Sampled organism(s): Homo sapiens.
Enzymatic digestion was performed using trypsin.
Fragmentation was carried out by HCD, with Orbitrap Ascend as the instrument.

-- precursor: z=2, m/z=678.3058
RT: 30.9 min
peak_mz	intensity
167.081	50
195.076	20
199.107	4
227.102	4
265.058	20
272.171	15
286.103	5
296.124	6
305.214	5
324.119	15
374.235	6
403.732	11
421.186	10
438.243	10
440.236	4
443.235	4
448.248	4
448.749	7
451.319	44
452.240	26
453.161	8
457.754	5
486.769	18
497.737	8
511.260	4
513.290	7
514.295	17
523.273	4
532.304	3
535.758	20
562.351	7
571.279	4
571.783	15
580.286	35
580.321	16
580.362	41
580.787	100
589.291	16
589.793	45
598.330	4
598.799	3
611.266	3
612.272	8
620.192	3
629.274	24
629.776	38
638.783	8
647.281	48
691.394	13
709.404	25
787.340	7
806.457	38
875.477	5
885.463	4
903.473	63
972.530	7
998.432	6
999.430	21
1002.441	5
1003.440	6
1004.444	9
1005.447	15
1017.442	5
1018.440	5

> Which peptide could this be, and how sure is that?
(+42.01)-GDAPS(+79.97)PEEK(+304.21) (confidence 0.99)

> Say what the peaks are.
286.103: b3 | 305.214: intact tag | 403.732: y4 2+ | 438.243: y5-H3PO4 2+ | 451.319: y1 | 486.769: y6-H3PO4 2+ | 535.758: y6 2+ | 562.351: y2-H2O | 571.279: y7 2+ | 580.362: y2 | 620.192: internal-PS(+79.97)PEE | 691.394: y3-H2O | 709.404: y3 | 806.457: y4 | 875.477: y5-H3PO4 | 972.530: y6-H3PO4

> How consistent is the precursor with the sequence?
Against the calculated m/z of 678.3062, the error is -0.6 ppm.

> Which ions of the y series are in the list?
y1, y2, y3, y4, y6 and y7.

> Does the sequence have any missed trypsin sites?
No, none.